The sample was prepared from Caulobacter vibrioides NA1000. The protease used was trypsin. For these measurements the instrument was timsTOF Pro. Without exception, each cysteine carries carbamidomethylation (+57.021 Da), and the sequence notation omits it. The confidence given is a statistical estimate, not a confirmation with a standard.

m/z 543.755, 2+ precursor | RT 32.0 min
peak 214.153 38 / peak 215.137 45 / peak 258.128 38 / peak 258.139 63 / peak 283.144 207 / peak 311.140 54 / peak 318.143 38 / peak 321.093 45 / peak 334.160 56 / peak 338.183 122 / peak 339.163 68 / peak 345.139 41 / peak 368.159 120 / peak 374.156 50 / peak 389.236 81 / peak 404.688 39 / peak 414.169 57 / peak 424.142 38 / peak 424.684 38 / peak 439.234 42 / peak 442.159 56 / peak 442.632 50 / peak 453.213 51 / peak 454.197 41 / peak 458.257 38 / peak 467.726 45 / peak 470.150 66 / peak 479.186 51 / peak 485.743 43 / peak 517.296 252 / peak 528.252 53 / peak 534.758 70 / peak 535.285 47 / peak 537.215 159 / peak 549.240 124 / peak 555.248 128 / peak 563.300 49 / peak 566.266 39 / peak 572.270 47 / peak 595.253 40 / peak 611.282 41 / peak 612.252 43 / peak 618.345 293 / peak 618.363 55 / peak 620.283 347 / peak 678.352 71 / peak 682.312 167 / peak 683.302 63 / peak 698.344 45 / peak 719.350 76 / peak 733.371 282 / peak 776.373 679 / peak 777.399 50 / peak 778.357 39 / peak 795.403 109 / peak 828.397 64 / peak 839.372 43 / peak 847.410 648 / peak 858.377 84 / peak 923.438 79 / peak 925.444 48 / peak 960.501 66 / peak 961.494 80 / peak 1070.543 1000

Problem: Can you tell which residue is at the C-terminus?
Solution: R, that is, arginine.

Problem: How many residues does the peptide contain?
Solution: 10 residues long.

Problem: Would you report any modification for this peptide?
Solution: No.

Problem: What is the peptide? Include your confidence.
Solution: YFGVAGMADR
Chance of being right: 99%

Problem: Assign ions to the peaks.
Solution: 549.240 = y5, 620.283 = y6 +A, 719.350 = y7 +V, 776.373 = y8 +G, 923.438 = y9 +F, 311.140 = b2 +YF, 368.159 = b3 +G, 453.213 = y9-18^2, 283.144 = a2, 534.758 = precursor-18^2

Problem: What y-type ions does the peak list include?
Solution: y5, y6, y7, y8 and y9.

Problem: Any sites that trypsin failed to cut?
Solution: Count: 0.

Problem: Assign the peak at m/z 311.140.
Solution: The peak at m/z 311.140 is b2: the first 2 residues (YF), charge 1+.

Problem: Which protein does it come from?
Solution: Beta-lactamase family protein (CCNA_03743, A0A0H3CD04), residues 125 to 134.